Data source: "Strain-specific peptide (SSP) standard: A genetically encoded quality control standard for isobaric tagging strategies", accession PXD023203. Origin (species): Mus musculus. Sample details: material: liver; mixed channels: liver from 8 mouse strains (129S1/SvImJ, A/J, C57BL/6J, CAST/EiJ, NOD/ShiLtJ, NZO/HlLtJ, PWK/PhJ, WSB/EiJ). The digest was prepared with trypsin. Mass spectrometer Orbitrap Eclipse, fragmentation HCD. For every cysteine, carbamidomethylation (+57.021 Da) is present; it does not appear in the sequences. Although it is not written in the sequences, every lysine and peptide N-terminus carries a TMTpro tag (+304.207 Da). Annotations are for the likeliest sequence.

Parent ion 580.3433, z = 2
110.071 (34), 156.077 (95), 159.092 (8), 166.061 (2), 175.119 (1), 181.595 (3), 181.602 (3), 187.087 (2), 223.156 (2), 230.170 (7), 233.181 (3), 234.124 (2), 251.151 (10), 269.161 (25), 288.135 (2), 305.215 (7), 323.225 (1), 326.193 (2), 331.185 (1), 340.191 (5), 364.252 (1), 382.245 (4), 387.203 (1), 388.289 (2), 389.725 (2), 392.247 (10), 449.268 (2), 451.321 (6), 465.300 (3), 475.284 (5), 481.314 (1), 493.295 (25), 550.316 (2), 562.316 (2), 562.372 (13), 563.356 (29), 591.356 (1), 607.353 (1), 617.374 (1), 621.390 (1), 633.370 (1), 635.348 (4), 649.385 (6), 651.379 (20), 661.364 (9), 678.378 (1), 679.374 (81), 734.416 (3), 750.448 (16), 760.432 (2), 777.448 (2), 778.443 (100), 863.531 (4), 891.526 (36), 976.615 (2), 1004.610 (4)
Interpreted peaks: 110.071 imm(H), 156.077 y1, 159.092 imm(W), 251.151 y2-H2O, 269.161 y2, 288.135 internal TW, 305.215 cleaved tag, 364.252 a1, 382.245 y3, 387.203 internal TWV, 392.247 b1, 465.300 a2, 475.284 b2-H2O, 481.314 y4, 493.295 b2, 651.379 a3, 661.364 b3-H2O, 679.374 b3, 750.448 a4, 760.432 b4-H2O, 778.443 b4, 863.531 a5, 891.526 b5, 976.615 a6, 1004.610 b6
First choice: STWVILH, 99%
Formula: C49[13C]7H87N11[15N]2O13; Calculated monoisotopic mass: 1158.6722 Da; Precursor error: -0.1 ppm; Explained intensity: 82%; Source protein: Cytochrome b5 (Cyb5a, P56395); Position in protein: 25-31; Protein's organism: Mus musculus; Termini: one end was not made by the enzyme